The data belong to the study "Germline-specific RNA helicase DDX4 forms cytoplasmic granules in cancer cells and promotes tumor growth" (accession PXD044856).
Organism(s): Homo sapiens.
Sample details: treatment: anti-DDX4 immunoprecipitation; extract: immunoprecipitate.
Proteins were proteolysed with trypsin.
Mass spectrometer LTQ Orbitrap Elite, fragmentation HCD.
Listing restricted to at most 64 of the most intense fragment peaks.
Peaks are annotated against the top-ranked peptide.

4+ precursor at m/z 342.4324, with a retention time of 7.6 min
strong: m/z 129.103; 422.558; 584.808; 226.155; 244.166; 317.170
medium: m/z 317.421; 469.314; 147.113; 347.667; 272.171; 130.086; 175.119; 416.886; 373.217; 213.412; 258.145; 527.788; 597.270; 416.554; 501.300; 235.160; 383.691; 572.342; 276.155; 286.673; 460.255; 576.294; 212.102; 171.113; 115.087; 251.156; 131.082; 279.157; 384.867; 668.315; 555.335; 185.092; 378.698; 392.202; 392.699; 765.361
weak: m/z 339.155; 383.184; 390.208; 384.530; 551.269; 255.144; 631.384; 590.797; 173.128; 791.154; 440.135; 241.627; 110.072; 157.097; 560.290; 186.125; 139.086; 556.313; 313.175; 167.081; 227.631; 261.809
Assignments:
mz,ion
129.103,y1-H2O
130.086,y1-NH3
147.113,y1
171.113,a2
251.156,y4++
258.145,y2-H2O
276.155,y2
286.673,y5++
317.170,y11++++
317.421,y11++++ 13C
390.208,y10+++
422.558,y11+++
501.300,y4
527.788,y9++
572.342,y5
576.294,y10-NH3++
584.808,y10++
Best match: TPNNRPDAPKEK
Conf.: very strong
PTMs: none
Monoisotopic mass: 1365.7001 Da
Matched intensity: 45%
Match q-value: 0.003
Residues whose order the peaks leave open: N4-D7, P9-K10